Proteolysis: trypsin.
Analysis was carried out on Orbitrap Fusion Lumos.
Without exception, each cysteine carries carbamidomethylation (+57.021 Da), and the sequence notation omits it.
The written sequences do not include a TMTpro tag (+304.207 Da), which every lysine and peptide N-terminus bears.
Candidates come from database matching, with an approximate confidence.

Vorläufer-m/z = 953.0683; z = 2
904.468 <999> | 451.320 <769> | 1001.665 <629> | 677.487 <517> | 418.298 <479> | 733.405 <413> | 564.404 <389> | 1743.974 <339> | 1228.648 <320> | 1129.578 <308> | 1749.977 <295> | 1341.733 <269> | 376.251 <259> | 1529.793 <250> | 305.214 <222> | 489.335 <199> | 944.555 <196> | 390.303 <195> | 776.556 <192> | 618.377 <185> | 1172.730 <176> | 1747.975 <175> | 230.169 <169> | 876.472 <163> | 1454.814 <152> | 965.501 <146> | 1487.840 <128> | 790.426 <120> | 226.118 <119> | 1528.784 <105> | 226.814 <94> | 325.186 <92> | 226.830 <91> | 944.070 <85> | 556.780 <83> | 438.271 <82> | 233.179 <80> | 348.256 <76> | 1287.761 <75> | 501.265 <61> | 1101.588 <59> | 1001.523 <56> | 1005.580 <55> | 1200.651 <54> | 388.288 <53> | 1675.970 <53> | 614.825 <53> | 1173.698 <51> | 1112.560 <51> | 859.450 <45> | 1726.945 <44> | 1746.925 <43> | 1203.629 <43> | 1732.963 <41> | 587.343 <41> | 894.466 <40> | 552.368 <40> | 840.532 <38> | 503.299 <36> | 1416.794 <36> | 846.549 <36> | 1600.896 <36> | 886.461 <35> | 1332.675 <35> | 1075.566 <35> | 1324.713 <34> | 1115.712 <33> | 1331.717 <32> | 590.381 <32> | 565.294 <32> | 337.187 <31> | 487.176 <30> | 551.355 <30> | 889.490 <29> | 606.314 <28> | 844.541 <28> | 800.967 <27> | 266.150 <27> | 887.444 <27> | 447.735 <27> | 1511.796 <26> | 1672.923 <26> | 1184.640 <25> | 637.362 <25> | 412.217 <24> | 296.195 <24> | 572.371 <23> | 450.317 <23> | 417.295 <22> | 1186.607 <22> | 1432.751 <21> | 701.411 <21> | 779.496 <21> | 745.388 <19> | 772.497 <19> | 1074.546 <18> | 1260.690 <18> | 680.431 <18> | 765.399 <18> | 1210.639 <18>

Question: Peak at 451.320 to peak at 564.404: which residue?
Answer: Gap of 113.084 observed, consistent with residue mass 113.084 for leucine or isoleucine (L/I).

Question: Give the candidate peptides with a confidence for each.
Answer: IAEDGNPQVLIK (99%)

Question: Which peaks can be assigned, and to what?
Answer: y1+ at 451.320 | y2+ at 564.404 | y3+ at 677.487 | y4+ at 776.556 | y6+ at 1001.665 | y7+ at 1115.712 | y8+ at 1172.730 | y9+ at 1287.761 | y10+ at 1416.794 | y11+ at 1487.840 | b1+ at 418.298 | b2+ at 489.335 | b3+ at 618.377 | b4+ at 733.405 | b5+ at 790.426 | b6+ at 904.468 | b7+ at 1001.523 | b8+ at 1129.578 | b9+ at 1228.648 | b10+ at 1341.733 | b11+ at 1454.814 | b6-H2O+ at 886.461 | b6-NH3+ at 887.444 | b8-NH3+ at 1112.560 | b9-H2O+ at 1210.639 | b10-NH3+ at 1324.713 | a1+ at 390.303 | a3+ at 590.381 | a6+ at 876.472 | a8+ at 1101.588 | a9+ at 1200.651 | p-H2O++ at 944.070 | p-NH3++ at 944.555 | internal PQ at 226.118 | internal PQV at 325.186 | internal PQVL at 438.271 | internal PQVLI at 551.355 | tag ion at 305.214

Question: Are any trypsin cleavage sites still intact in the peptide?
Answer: No, none.

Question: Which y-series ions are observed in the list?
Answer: y1, y2, y3, y4, y6, y7, y8, y9, y10 and y11.